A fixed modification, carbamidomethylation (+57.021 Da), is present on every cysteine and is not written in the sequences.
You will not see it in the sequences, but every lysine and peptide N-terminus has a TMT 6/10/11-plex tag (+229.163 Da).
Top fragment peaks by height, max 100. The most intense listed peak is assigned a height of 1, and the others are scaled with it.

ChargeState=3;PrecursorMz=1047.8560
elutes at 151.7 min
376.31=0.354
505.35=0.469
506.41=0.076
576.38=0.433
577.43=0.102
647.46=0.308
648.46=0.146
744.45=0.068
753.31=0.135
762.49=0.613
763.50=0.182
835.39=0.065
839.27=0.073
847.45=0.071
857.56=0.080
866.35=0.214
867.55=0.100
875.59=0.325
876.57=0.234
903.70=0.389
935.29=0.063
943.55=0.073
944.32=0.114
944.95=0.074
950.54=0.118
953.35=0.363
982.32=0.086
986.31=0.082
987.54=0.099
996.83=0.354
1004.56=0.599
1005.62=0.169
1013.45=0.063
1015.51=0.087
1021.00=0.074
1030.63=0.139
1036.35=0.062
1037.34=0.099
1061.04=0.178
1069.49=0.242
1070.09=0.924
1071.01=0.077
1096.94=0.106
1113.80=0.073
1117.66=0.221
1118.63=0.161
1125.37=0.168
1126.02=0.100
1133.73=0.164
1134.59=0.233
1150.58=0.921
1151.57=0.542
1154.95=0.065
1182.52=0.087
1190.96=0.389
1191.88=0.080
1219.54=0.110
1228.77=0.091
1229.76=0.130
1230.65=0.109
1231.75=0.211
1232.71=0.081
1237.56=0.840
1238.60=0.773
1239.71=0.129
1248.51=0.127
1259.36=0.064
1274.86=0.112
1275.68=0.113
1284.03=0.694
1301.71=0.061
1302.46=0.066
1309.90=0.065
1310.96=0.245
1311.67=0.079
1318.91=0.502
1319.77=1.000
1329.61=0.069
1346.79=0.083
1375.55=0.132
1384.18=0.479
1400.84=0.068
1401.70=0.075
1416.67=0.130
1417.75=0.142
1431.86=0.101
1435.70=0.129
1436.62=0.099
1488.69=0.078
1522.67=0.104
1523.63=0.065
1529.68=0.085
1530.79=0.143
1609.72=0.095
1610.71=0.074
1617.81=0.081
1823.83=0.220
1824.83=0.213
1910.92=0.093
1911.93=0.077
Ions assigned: y1 = 376.31 | y2 = 505.35 | y2+i = 506.41 | y3 = 576.38 | y3+i = 577.43 | y4 = 647.46 | y4+i = 648.46 | y5-18 = 744.45 | y5 = 762.49 | y5+i = 763.50 | b5 = 835.39 | y6-18 = 857.56 | y6 = 875.59 | y6+i = 876.57 | b15-18^2 = 903.70 | b6 = 950.54 | y16^2 = 953.35 | y7-17 or y17-18^2 = 987.54 | y17^2 = 996.83 | y7 = 1004.56 | y7+i = 1005.62 | b17^2 = 1013.45 | b7 = 1037.34 | b18^2 = 1069.49 | y19^2 = 1096.94 | y8 = 1117.66 | y8+i = 1118.63 | b8 = 1150.58 | b8+i = 1151.57 | b20^2 = 1190.96 | b9-18 = 1219.54 | y9 = 1231.75 | y9+i = 1232.71 | b9 = 1237.56 | b9+i = 1238.60 | b21^2 = 1248.51 | b22-18^2 = 1274.86 | y22^2 = 1275.68 | b22^2 = 1284.03 | y10-17 = 1301.71 | y10 or b23^2 = 1318.91 | b11-18 = 1417.75 | y11 = 1431.86 | b11 = 1435.70 | b11+i = 1436.62 | b12 = 1522.67 | b12+i = 1523.63 | b13 = 1609.72 | b13+i = 1610.71 | b15 = 1823.83 | b15+i = 1824.83 | b16 = 1910.92 | b16+i = 1911.93
Match: M(ox)TNNEDSLSPTSSTLSNLELDAAEK, confident, 99%
Mods: oxidation on M1 | Theoretical neutral mass: 3140.5437 Da | Error: +0.8 ppm | Matched intensity: 66% | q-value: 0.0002 | Protein match: Myocardin-related transcription factor B (MRTFB, Q9ULH7) | Location: 535-559

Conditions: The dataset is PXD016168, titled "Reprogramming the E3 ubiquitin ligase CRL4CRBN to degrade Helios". Taxonomy: Homo sapiens. Conditions of this sample: run type: fraction series; strain: Jurkat; material: cells; health: T-cell acute lymphoblastic leukemia cell line; time: 4 hours; tmt channels: vehicle (DMSO) x3, ALV1 1 µM, ALV2 1 µM; fraction: 15. Protease for the digest: trypsin. Mass spectrometer Orbitrap Fusion Lumos, fragmentation CID. Fragments were measured at unit resolution, so match them within 0.5 m/z.